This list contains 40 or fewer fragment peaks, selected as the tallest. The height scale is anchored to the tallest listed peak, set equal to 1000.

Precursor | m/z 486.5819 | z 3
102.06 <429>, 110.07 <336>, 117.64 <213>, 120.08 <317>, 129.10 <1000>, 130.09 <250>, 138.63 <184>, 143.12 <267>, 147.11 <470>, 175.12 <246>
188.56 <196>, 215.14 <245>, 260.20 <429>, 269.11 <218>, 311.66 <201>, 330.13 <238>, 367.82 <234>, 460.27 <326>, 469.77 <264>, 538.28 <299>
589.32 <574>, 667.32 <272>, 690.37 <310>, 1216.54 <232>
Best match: VMHGLETTEAELK [0.99]
Formula: C62H104N16O22S; Calculated mass: 1456.7232 Da; Precursor error: +0.5 ppm; Intensity explained: 66%; Source protein: Bis(5'-nucleosyl)-tetraphosphatase PrpE [asymmetrical] (prpE, A0ABM5LV79); Position in protein: 91-103; Order not fixed by the main ion series: V1-L5, A10-E11
Fragment assignments:
102.06 <429> Imm-E, 110.07 <336> Imm-H, 117.64 <213> ?, 120.08 <317> ?, 129.10 <1000> y1-H2O, 130.09 <250> y1-NH3, 138.63 <184> ?, 143.12 <267> ?, 147.11 <470> y1, 175.12 <246> ?
188.56 <196> ?, 215.14 <245> ?, 260.20 <429> y2, 269.11 <218> internal-MH, 311.66 <201> ?, 330.13 <238> internal-EAE, 367.82 <234> ?, 460.27 <326> y4, 469.77 <264> ?, 538.28 <299> b5
589.32 <574> y5, 667.32 <272> b6, 690.37 <310> y6, 1216.54 <232> ?

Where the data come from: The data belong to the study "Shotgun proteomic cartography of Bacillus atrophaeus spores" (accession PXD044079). The sample is from Bacillus atrophaeus ATCC 9372. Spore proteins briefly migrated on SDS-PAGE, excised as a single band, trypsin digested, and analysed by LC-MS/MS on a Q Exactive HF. The sample: strain: ATCC 9372; material: spores; extract: SDS-PAGE single band, trypsin digest. Digestion protease: trypsin. Instrument of acquisition: Q Exactive HF.